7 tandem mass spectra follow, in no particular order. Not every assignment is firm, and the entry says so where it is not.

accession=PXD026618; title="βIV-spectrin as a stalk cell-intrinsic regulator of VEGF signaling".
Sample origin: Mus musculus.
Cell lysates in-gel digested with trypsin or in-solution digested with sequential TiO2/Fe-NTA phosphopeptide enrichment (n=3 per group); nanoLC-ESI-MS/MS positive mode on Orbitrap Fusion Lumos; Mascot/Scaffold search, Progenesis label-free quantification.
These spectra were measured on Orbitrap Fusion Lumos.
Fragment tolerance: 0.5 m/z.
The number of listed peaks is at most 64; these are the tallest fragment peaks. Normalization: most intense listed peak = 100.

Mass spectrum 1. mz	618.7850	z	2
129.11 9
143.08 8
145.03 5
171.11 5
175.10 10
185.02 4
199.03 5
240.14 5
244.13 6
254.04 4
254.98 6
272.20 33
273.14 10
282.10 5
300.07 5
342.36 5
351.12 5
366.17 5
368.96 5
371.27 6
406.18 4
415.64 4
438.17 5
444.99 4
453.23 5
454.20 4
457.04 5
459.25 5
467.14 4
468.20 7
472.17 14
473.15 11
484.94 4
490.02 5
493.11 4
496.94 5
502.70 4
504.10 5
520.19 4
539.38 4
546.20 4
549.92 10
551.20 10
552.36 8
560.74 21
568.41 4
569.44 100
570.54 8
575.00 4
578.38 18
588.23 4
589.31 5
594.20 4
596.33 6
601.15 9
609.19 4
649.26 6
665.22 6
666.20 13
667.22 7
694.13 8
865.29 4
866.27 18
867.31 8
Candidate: unidentified

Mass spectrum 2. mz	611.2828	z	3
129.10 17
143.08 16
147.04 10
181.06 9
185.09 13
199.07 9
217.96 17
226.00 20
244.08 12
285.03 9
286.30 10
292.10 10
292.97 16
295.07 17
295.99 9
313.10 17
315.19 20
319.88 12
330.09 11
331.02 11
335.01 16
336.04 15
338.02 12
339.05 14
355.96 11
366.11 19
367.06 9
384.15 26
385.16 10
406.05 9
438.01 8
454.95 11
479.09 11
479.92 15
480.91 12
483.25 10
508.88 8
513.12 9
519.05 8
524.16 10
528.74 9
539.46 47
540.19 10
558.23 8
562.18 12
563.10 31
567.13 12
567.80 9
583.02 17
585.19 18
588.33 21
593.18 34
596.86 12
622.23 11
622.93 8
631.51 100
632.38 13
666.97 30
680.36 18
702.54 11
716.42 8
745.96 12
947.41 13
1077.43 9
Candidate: ENSAAPSPGRPQSAS[+79.9663]PAK
Est. probability: 95%
Calculated monoisotopic mass: 1830.8262 Da
Identified fragments:
129.10,y1-H2O
147.04,y1
217.96,y2
226.00,b2-H2O
244.08,b2
313.10,b3-H2O
315.19,y3
539.46,y11-H3PO4++ or y10++
583.02,y12-H3PO4++
596.86,b12++
622.23,y6-H2O
666.97,b14-H2O++ or y14-H3PO4++
680.36,y13++
702.54,y15-H3PO4++

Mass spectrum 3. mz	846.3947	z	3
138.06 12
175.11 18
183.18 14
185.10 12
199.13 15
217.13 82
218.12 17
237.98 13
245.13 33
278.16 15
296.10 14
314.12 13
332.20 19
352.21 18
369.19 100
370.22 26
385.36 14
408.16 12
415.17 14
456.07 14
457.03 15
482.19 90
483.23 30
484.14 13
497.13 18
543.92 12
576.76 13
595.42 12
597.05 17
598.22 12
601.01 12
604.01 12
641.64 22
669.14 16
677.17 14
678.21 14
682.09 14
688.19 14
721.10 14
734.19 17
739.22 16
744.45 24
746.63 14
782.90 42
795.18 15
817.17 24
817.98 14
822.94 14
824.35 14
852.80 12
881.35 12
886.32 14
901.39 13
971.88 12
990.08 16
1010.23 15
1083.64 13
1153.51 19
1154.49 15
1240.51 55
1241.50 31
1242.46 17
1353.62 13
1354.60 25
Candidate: ESPFSTSAS[+79.9663]PLLSGSQHFDIPPR
Est. probability: 95%
Calculated monoisotopic mass: 2536.1635 Da
Identified fragments:
175.11,y1
185.10,y3++
217.13,b2
296.10,b3-H2O
314.12,b3
352.21,y3-NH3
369.19,y3
370.22,y3 M+1
482.19,y4
483.23,y4 M+1
543.92,b11-H3PO4++
677.17,y12++
734.19,y13++
744.45,y6
782.90,y14++
817.17,y15-H3PO4++
881.35,y7
901.39,y16++
990.08,y19-H3PO4++
1153.51,y10
1154.49,y10 M+1
1240.51,y11
1241.50,y11 M+1
1353.62,y12

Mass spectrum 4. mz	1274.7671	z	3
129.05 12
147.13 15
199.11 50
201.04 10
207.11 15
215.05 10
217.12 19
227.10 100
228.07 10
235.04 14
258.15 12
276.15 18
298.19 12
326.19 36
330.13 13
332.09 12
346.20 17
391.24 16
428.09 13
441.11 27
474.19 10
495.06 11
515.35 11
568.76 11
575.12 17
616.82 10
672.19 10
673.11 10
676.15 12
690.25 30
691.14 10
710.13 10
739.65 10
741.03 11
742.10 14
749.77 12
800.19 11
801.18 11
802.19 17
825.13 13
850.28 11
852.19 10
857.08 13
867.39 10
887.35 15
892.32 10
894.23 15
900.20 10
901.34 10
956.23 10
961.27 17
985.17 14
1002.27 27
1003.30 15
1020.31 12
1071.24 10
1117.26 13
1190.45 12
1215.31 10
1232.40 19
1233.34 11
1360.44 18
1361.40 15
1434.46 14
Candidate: not identified

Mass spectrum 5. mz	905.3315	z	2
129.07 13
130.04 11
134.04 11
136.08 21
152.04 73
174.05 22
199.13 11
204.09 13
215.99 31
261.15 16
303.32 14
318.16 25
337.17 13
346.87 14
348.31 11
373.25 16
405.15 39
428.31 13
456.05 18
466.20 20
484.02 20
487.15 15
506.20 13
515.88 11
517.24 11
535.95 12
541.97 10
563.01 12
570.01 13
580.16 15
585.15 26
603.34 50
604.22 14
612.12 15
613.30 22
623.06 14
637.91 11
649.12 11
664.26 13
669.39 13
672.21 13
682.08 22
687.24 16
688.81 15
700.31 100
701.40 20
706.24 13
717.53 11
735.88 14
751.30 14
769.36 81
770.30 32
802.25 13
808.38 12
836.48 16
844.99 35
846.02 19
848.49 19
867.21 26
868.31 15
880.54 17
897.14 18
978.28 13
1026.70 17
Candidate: SQSS[+79.9663]DTEQPS[+79.9663]PTSGGGK
Est. probability: 60%
Also possible: SQS[+79.9663]SDTEQPS[+79.9663]PTSGGGK (25%); SQSSDT[+79.9663]EQPS[+79.9663]PTSGGGK (10%)
Identified fragments, assuming the first:
129.07,y1-H2O
199.13,b2-NH3
204.09,y2
215.99,b2
261.15,y3
318.16,y4
405.15,y5
487.15,b5-H3PO4
506.20,y6
585.15,b5
603.34,y7
604.22,y7 M+1
613.30,y12++
769.36,y9-H3PO4
770.30,y8
867.21,y9
868.31,y9 M+1

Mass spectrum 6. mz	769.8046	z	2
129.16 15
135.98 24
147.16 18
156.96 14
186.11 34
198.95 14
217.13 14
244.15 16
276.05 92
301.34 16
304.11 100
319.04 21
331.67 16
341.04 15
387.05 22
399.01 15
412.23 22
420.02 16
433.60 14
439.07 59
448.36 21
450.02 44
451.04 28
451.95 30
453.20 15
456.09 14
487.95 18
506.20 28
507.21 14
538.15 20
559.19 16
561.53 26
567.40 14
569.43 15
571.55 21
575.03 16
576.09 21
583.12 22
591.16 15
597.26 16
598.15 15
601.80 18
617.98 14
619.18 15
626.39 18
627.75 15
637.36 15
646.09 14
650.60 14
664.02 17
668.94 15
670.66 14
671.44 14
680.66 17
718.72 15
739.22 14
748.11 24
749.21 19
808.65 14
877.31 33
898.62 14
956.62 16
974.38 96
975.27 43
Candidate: SS[+79.9663]FYPEGDQETAK
Est. probability: 60%
Also possible: S[+79.9663]SFYPEGDQETAK (40%)
Identified fragments, assuming the first:
135.98,immonium Y
147.16,y1
156.96,b2-H3PO4
304.11,b3-H3PO4
319.04,y3
439.07,y8++
448.36,y4
487.95,y9++
559.19,y5-NH3
569.43,y10++
576.09,y5
748.11,y7
877.31,y8
974.38,y9
975.27,y9 M+1

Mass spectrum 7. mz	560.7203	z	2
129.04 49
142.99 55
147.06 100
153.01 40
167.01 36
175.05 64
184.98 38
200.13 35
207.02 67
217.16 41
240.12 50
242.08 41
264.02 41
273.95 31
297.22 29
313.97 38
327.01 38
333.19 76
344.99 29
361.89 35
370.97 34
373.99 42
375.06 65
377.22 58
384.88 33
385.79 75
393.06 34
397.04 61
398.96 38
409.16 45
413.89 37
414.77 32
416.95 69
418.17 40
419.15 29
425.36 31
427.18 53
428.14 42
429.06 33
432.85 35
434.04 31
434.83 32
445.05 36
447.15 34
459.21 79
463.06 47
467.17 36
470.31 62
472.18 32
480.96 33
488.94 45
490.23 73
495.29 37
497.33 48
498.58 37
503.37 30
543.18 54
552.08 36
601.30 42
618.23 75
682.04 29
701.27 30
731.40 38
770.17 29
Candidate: no reliable match